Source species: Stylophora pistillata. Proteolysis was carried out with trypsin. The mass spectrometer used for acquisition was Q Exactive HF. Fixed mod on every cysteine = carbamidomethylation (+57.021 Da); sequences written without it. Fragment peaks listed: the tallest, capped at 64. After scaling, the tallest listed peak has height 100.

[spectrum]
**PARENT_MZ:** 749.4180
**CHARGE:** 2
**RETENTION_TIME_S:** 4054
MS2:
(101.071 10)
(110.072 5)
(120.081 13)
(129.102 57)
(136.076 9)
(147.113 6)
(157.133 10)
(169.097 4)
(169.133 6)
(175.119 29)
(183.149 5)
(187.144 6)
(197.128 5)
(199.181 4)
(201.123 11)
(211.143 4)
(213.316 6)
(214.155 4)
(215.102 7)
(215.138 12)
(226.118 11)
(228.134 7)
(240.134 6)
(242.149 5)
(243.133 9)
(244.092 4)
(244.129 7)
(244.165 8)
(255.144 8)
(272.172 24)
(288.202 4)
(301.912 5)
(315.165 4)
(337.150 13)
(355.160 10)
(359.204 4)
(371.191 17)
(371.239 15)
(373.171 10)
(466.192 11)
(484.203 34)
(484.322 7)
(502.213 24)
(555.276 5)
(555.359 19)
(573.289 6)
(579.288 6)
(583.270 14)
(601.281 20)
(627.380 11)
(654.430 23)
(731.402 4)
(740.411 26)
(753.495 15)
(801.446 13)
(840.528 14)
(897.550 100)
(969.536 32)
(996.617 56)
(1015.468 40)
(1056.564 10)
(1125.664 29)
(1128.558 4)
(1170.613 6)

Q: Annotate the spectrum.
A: 175.119 is y1 +R, 272.172 is y2 +P, 371.239 is y3 +V, 484.322 is y4 +I, 555.359 is y5 +A, 654.430 is y6 +V, 753.495 is y7 +V, 840.528 is y8 +S, 897.550 is y9 +G, 996.617 is y10 +V, 1125.664 is y11 +E, 627.380 is y12^2+ +K, 373.171 is b3 +EDK, 502.213 is b4 +E, 601.281 is b5 +V, 255.144 is y2-NH3, 355.160 is b3-H2O, 484.203 is b4-H2O, 583.270 is b5-H2O, 573.289 is a5, 740.411 is parent-H2O^2+, 169.133 is int VP-CO, 197.128 is int VP, 244.129 is int DK

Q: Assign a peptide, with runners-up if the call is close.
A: EDKEVGSVVAIVPR
Chance of being right: 0.99
Alternatives: nothing close

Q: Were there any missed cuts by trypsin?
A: Yes: after K3 (1 in all).

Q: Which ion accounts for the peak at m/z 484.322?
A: The identity of the m/z 484.322 peak is y4: the last 4 residues (IVPR), charge 1+.

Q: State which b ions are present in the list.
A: b3, b4 and b5.

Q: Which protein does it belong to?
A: Protocadherin fat-like protein (M1SUQ8), residues 286 to 299; it is shared, with other genes numbering 1.